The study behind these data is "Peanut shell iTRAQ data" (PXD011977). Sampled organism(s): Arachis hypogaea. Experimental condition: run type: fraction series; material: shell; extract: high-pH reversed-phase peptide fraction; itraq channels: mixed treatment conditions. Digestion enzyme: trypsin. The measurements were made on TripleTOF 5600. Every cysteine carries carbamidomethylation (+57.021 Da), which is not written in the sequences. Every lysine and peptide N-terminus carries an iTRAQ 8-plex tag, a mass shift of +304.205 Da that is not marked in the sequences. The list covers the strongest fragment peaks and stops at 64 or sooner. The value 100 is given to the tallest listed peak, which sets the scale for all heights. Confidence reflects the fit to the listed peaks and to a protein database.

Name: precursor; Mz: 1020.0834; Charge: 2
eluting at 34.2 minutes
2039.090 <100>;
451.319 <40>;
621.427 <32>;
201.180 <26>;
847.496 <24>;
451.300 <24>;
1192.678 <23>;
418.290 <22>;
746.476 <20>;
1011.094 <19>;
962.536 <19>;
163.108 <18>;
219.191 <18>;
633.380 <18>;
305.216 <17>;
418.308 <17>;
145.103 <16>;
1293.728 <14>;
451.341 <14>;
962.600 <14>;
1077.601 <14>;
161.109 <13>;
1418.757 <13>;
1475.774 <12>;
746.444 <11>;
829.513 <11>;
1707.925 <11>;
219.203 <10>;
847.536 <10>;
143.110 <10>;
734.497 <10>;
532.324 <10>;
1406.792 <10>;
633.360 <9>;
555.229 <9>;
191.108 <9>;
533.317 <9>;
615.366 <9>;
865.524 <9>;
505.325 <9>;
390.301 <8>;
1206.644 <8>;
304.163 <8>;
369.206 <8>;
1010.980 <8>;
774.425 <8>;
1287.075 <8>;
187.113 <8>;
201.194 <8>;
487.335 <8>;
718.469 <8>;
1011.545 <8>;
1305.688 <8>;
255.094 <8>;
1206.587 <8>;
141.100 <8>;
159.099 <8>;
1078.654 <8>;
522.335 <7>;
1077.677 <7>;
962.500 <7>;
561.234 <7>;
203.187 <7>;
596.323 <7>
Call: LSQLTN[Deamidated]DEVLGLK (0.98)
Chemical formula: C76[13C]14H155N21[15N]2O29; Monoisotopic mass: 2038.1771 Da; Mass error: -12.2 ppm; Backbone bonds with an ion: 12 of 12; Measured neutral mass: 2038.152 Da
Matched peaks:
451.319 → y1
621.427 → y3
1192.678 → y8
418.290 → b1
746.476 → b4
1011.094 → precursor-H2O++
962.536 → b6
633.380 → b3
305.216 → whole tag
1293.728 → y9
962.600 → y6
1077.601 → b7
1418.757 → b10
1475.774 → b11
829.513 → b5-H2O
847.536 → b5
734.497 → y4
1406.792 → y10
615.366 → b3-H2O
505.325 → b2
390.301 → a1
487.335 → b2-H2O
718.469 → a4
1011.545 → precursor-NH3++
1305.688 → b9
1206.587 → b8
1077.677 → y7